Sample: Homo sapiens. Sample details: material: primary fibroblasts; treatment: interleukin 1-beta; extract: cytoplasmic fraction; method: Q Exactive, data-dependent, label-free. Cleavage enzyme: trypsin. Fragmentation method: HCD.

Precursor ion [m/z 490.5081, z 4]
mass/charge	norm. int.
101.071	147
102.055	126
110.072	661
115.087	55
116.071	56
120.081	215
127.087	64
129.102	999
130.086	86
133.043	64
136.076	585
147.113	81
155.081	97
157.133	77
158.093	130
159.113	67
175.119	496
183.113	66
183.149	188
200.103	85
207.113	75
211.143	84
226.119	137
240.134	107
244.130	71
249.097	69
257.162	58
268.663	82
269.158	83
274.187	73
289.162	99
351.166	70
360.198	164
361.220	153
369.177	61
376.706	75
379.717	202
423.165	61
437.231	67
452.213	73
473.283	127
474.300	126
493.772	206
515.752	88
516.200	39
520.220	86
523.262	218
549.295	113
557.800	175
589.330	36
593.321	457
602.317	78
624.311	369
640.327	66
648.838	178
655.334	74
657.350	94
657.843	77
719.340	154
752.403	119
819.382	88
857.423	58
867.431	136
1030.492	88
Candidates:
* QKEM[Oxidation]LQAQLDREAQVR 99%
Chemical formula: C80H139N27O28S
Theoretical neutral mass: 1958.0004 Da
Intensity explained: 31%
Organism: Homo sapiens
Order not fixed by the main ion series: Q1-K2, E3-L5, R11-E12, A13-Q14
What each peak is:
101.071,a1
102.055,imm. E
120.081,b2-18^2
158.093,y1-17
175.119,y1
240.134,b2-17
257.162,b2
274.187,y2
369.177,b3-17
379.717,y6^2
437.231,y7^2
473.283,y4
493.772,y8^2
557.800,y9^2
593.321,y10^2
648.838,y11-17^2
657.350,y11^2